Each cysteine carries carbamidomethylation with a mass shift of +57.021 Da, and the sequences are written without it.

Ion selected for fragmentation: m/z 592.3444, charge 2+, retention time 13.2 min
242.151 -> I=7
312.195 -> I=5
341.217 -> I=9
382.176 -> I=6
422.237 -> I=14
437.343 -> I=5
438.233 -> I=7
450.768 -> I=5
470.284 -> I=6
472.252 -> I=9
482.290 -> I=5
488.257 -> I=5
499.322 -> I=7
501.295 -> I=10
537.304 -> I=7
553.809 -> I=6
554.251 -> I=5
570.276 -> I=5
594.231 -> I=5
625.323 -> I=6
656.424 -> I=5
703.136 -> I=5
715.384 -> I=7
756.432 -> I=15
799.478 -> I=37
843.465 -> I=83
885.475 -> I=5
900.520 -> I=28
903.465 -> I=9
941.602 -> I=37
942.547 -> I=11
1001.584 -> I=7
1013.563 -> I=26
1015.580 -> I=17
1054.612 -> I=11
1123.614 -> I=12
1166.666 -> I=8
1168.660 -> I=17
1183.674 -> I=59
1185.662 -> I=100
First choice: AVAVSGLDPARK
Reliability: highly likely
Mods: none | Molecular formula: C51H90N16O16 | Calculated monoisotopic mass: 1182.6721 Da | Precursor error: +1.8 ppm | Matched intensity: 34% | From protein: Tenascin-X (TNXB, P22105) | Species: Homo sapiens
Explained peaks:
242.151: b3
341.217: b4
422.237: y8^2
756.432: y7
843.465: y8
1013.563: y10
1183.674: precursor

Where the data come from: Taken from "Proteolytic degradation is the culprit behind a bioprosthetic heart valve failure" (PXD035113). The sample derives from Homo sapiens. Protease used: trypsin. Note that the instrument was maXis.